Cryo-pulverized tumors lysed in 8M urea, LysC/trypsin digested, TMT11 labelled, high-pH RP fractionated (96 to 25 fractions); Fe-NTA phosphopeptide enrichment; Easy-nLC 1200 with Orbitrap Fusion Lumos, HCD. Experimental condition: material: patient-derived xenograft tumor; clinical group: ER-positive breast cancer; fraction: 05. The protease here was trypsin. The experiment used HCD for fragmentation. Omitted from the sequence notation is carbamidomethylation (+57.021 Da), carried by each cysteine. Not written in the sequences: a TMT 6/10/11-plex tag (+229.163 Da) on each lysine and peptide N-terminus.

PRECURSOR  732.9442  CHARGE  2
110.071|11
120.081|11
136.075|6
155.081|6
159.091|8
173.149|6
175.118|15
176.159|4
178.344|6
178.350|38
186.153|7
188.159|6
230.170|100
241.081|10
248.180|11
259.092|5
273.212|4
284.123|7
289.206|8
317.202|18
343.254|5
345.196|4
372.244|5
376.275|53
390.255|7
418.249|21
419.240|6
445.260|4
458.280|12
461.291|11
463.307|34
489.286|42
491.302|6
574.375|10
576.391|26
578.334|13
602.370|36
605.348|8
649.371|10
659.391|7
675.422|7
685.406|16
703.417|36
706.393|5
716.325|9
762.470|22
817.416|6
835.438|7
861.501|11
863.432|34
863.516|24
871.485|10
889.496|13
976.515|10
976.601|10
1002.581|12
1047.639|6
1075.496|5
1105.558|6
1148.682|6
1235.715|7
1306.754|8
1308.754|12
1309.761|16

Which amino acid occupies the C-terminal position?
The residue is lysine (K).

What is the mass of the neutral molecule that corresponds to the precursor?
From (m/z − 1.00728) × 2 we get 1463.874 Da.

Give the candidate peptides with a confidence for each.
STALTWLSK
Confidence: almost certain
Runners-up: none found

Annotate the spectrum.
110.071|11 ?
120.081|11 ?
136.075|6 ?
155.081|6 ?
159.091|8 immonium W
173.149|6 ?
175.118|15 ?
176.159|4 ?
178.344|6 ?
178.350|38 ?
186.153|7 ?
188.159|6 ?
230.170|100 tag ion
241.081|10 ?
248.180|11 ?
259.092|5 ?
273.212|4 ?
284.123|7 ?
289.206|8 a1
317.202|18 b1
343.254|5 ?
345.196|4 ?
372.244|5 ?
376.275|53 y1
390.255|7 a2
418.249|21 b2
419.240|6 ?
445.260|4 ?
458.280|12 ?
461.291|11 a3
463.307|34 y2
489.286|42 b3
491.302|6 ?
574.375|10 a4
576.391|26 y3
578.334|13 ?
602.370|36 b4
605.348|8 ?
649.371|10 ?
659.391|7 ?
675.422|7 a5
685.406|16 b5-18
703.417|36 b5
706.393|5 ?
716.325|9 ?
762.470|22 y4
817.416|6 ?
835.438|7 ?
861.501|11 a6
863.432|34 ?
863.516|24 y5
871.485|10 b6-18
889.496|13 b6
976.515|10 ?
976.601|10 y6
1002.581|12 b7
1047.639|6 y7
1075.496|5 ?
1105.558|6 ?
1148.682|6 y8
1235.715|7 ?
1306.754|8 ?
1308.754|12 ?
1309.761|16 ?

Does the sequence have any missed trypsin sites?
No, none.